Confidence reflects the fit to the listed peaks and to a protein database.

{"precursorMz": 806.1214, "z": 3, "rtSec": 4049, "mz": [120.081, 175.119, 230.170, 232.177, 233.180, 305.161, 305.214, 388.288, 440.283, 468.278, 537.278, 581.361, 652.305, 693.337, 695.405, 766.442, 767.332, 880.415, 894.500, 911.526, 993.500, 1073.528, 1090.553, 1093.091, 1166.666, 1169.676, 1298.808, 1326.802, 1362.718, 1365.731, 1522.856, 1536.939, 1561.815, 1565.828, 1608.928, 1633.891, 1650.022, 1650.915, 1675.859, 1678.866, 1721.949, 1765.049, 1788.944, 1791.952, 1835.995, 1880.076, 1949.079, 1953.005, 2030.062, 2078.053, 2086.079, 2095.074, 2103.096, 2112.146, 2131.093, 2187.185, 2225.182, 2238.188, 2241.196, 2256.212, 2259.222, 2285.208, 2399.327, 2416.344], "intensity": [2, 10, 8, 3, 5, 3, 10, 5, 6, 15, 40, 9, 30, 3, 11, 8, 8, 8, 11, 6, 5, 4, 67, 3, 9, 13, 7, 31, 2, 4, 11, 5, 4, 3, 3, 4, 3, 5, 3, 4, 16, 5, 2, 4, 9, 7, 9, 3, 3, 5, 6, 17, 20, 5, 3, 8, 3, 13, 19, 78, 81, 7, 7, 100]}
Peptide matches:
  [TMTpro]-YLNAQK[TMTpro]PLLDDSQFR	99%
Calculated mass: 2415.3407 Da; Precursor error: +0.7 ppm; Cleavages seen: 12 of 14; Taxon: Rattus norvegicus; Residues the ladder does not order: S12-F14
Ion assignments: 2416.34: precursor, 1090.55: y9, 537.28: y4, 1326.80: b6, 652.31: y5, 1721.95: y12, 468.28: b1, 695.41: b3, 894.50: b5, 1522.86: y10, 305.21: tag ion, 175.12: y1, 1949.08: y14, 1836.00: y13, 581.36: b2, 766.44: b4, 880.42: y7, 767.33: y6, 1880.08: b11, 1298.81: a6, 440.28: a1, 1650.92: y11, 1765.05: b10, 1536.94: b8, 993.50: y8, 1633.89: y11-NH3, 1073.53: y9-NH3, 305.16: y2-NH3, 1650.02: b9, 120.08: imm F

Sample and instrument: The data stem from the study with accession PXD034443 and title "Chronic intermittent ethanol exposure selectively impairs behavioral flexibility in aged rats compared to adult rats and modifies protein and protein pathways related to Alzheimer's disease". Species: Rattus norvegicus. Experimental condition: material: hippocampus; time: aged (70 weeks old at start); tmt mix: ethanol gavage and water gavage rats; fraction: 11. Protein digestion was performed with trypsin. These spectra were measured on Q Exactive HF.